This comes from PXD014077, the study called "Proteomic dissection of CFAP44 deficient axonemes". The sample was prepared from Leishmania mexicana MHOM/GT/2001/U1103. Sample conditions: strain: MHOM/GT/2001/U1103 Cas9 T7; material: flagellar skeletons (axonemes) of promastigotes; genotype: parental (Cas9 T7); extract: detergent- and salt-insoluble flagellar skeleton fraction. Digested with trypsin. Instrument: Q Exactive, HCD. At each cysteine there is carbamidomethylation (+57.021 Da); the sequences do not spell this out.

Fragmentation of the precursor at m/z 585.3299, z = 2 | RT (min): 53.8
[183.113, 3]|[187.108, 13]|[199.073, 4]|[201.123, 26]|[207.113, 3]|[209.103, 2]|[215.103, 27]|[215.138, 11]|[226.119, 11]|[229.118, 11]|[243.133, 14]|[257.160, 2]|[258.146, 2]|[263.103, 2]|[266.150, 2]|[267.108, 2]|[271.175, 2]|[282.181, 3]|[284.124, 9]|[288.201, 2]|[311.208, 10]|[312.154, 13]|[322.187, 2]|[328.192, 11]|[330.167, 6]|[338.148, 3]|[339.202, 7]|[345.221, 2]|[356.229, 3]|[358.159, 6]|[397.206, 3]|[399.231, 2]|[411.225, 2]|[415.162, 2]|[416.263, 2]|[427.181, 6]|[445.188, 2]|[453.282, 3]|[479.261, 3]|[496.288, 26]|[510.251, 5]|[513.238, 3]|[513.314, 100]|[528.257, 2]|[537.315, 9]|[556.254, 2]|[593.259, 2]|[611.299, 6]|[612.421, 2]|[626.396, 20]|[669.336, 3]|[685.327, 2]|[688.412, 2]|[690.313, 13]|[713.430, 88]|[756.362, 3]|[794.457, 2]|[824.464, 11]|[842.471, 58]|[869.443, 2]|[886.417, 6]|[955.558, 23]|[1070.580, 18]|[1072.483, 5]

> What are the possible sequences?
VDLESLPAGLR - very high

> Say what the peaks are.
513.314 (y5) | 713.430 (y7) | 842.471 (y8) | 215.103 (b2) | 201.123 (int SL) | 496.288 (y5-NH3) | 955.558 (y9) | 626.396 (y6) | 1070.580 (y10) | 243.133 (int LE) | 312.154 (int LES-H2O) | 187.108 (a2) | 229.118 (int DL) | 824.464 (y8-H2O) | 226.119 (int PAG) | 215.138 (int LE-CO) | 339.202 (int LPAG) | 330.167 (int LES) | 358.159 (int DLE) | 183.113 (int SL-H2O) | 282.181 (int LPA) | 257.160 (y5++) | 416.263 (y4) | 345.221 (y3) | 399.231 (y4-NH3) | 271.175 (y2-NH3) | 288.201 (y2)
Probably mixed in: VGEQFTGMFR (2+, m/z 586.28): 322.187 (y2) | 510.251 (y4) | 611.299 (y5) | 886.417 (y7) | 1072.483 (y9)